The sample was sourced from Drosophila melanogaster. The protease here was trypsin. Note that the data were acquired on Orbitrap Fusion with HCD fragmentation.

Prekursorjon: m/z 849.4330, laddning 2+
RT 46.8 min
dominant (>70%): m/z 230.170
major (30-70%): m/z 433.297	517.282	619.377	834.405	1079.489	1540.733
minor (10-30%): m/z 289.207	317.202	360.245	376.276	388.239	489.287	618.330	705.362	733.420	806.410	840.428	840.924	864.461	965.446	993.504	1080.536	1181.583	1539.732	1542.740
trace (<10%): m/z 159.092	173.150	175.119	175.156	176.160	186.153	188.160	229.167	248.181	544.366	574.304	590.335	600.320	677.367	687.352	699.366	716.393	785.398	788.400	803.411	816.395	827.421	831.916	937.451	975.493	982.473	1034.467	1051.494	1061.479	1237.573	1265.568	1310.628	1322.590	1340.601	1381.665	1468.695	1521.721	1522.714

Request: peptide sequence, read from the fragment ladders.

Precursor: m/z 849.4330; charge: 2+; neutral mass: 1696.851 Da.

y ladder, starting at 19.018 for water plus a proton, read from the C-terminus:
y1 376.276: +357.258 = K(+229.16)
y2 433.297: +57.021 = G
y3 619.377: +186.080 = W
y4 733.420: +114.043 = N
y5 864.461: +131.041 = M
y6 993.504: +129.043 = E
y7 1080.536: +87.032 = S
y8 1181.583: +101.047 = T
y9 1310.628: +129.045 = E
y10 1381.665: +71.037 = A
Interval from the last y ion to the full peptide (MH+): 316.19 = S with the terminal +229.16

Starting from a proton (1.007), the b series reads from the N-terminus:
b1 317.202: +316.195 = S with the terminal +229.16
b2 388.239: +71.037 = A
b3 517.282: +129.043 = E
b4 618.330: +101.048 = T
b5 705.362: +87.032 = S
b6 834.405: +129.043 = E
b7 965.446: +131.041 = M
b8 1079.489: +114.043 = N
b9 1265.568: +186.079 = W
b10 1322.590: +57.022 = G
From the last b ion up to MH+ less water: 357.26 = K(+229.16)

Record: peptide [TMT6plex]-SAETSEMNWGK[TMT6plex], matched; mass 1696.850 Da, calculated.

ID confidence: confident
Peak annotations:
  159.092 immonium W
  230.170 cleaved tag
  289.207 a_1
  317.202 b_1
  360.245 a_2
  376.276 y_1
  388.239 b_2
  433.297 y_2
  489.287 a_3
  517.282 b_3
  590.335 a_4
  600.320 b_4-H2O
  618.330 b_4
  619.377 y_3
  677.367 a_5
  687.352 b_5-H2O
  705.362 b_5
  716.393 y_4-NH3
  733.420 y_4
  806.410 a_6
  816.395 b_6-H2O
  834.405 b_6
  840.428 precursor-H2O^2+
  840.924 precursor-NH3^2+
  864.461 y_5
  937.451 a_7
  965.446 b_7
  975.493 y_6-H2O
  993.504 y_6
  1051.494 a_8
  1061.479 b_8-H2O
  1079.489 b_8
  1080.536 y_7
  1181.583 y_8
  1237.573 a_9
  1265.568 b_9
  1310.628 y_9
  1322.590 b_10
  1381.665 y_10